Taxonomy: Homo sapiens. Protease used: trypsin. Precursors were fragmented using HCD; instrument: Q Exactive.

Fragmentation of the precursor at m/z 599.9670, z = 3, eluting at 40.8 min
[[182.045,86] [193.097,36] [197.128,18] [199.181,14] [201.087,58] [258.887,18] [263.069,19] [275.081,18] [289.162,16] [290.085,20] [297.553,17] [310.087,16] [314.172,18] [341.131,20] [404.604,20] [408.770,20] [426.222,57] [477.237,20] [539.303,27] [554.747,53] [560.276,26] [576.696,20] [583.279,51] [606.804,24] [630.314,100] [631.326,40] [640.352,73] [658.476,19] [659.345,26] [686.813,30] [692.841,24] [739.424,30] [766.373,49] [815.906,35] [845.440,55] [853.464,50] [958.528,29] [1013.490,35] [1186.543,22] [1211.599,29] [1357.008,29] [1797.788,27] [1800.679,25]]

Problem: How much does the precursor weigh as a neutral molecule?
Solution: 1796.879 Da. Working: subtract the proton mass 1.00728 from the m/z, then multiply by 3.

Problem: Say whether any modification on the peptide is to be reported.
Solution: Yes, specifically carbamidomethylation on C5 and carbamidomethylation on C8.

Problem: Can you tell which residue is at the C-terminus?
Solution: Arginine, written R.

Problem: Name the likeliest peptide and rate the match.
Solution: EALIC[Carbamidomethyl]PTC[Carbamidomethyl]NVTIHNR (99%)

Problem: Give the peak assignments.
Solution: {"y5": 640.352, "b2": 201.087, "y3": 426.222, "y7": 853.464, "y8": 1013.490, "y6": 739.424, "y10": 1211.599, "y4": 539.303, "b3": 314.172, "y2": 289.162}